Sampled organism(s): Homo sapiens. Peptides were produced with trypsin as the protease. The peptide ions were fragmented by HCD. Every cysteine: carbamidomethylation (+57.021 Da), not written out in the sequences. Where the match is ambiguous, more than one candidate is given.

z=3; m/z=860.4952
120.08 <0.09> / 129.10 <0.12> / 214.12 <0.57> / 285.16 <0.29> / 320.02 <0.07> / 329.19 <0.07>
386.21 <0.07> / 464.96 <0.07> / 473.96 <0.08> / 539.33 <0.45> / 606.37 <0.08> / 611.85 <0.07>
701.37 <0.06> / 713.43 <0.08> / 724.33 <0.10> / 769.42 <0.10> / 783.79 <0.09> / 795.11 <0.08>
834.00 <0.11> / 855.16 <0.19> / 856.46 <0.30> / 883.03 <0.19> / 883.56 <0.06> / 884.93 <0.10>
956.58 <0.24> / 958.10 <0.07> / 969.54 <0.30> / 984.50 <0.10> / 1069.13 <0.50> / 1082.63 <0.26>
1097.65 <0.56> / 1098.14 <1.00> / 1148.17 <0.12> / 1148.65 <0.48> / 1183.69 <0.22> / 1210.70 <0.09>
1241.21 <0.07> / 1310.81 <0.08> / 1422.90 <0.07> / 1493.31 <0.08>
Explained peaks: 329.19 is y3 +PGR, 539.33 is y5 +PL, 769.42 is y7 +TE, 856.46 is y8 +S, 969.54 is y9 +I, 1082.63 is y10 +I, 1422.90 is y13 +IVK, 883.03 is y17++, 956.58 is y18++ +F, 1069.13 is y20++ +PQ, 1097.65 is y21++ +G, 1148.17 is y22++ +T, 1183.69 is y23++ +A, 214.12 is b2 +VN, 285.16 is b3 +A, 386.21 is b4 +T, 984.50 is b10-NH3, 120.08 is imm F
Call: VNATGPQFVSGVIVKIISTEPLPGR [99%]
Formula: C117H195N31O34
Theoretical neutral mass: 2578.4483 Da
Mass error: +6.0 ppm
Bonds covered: 13 of 24
Protein: La-related protein 7 (LARP7, Q4G0J3)
Precursor neutral mass: 2578.464 Da